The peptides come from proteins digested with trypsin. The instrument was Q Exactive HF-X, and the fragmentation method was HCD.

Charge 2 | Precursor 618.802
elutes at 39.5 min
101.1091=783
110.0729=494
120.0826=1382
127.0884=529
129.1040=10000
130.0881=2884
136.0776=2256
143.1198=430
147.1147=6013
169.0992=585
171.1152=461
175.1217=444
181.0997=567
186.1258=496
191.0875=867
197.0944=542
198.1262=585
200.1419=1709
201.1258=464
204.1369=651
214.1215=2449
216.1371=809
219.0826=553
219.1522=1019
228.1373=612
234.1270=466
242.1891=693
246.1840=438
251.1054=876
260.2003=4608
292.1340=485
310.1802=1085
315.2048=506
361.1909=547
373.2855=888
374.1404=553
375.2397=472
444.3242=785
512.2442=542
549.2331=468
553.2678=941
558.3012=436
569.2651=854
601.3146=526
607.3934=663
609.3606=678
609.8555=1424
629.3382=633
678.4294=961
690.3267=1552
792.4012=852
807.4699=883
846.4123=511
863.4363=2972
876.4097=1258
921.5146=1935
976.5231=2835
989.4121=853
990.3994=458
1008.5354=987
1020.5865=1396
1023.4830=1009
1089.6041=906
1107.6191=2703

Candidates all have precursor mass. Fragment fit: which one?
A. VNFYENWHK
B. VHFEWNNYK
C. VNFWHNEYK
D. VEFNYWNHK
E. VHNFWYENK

Candidate C, VNFWHNEYK. b and y ions matched to peaks: 7 for A, 3 for B, 10 for C, 2 for D and 3 for E.

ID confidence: near certain, 99%
Fragment ions:
- 129.1040: y1-H2O
- 147.1147: y1
- 130.0881: y1-NH3
- 214.1215: b2
- 136.0776: immonium Y
- 690.3267: y5
- 120.0826: immonium F
- 876.4097: y6
- 310.1802: y2
- 1023.4830: y7
- 553.2678: y4
- 569.2651: y8++
- 101.1091: immonium K
- 361.1909: b3
- 197.0944: b2-NH3
- 512.2442: y7++
- 186.1258: a2
- 110.0729: immonium H